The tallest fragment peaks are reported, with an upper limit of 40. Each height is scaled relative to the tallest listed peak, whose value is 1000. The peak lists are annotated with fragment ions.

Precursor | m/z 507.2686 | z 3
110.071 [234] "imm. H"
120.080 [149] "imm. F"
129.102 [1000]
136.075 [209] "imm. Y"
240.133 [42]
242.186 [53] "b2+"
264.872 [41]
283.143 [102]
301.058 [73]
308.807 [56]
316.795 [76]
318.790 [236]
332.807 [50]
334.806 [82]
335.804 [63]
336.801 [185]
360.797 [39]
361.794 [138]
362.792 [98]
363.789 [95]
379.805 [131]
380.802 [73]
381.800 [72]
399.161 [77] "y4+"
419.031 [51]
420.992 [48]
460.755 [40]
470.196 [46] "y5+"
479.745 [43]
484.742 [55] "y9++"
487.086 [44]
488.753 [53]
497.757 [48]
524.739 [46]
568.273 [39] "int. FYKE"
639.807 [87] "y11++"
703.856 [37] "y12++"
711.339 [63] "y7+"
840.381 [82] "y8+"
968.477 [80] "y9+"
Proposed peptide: LKFYKELQAHGAD
Conf.: high
PTMs: none; Intensity explained: 29%; Bond coverage: 7 of 12; Source protein: Actin-related protein 2/3 complex subunit 2 (ARPC2, O15144); Protein's organism: Homo sapiens; Precursor neutral mass: 1518.784 Da

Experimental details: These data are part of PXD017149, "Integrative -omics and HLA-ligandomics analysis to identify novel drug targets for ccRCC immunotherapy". Species: Homo sapiens. Recorded for this sample: material: tumor tissue; clinical group: clear cell renal cell carcinoma; extract: HLA class II peptides (Tü39 and L243 immunoprecipitation). Protease treatment was omitted before the peptides were measured. Fragmentation by HCD; spectra measured on LTQ Orbitrap.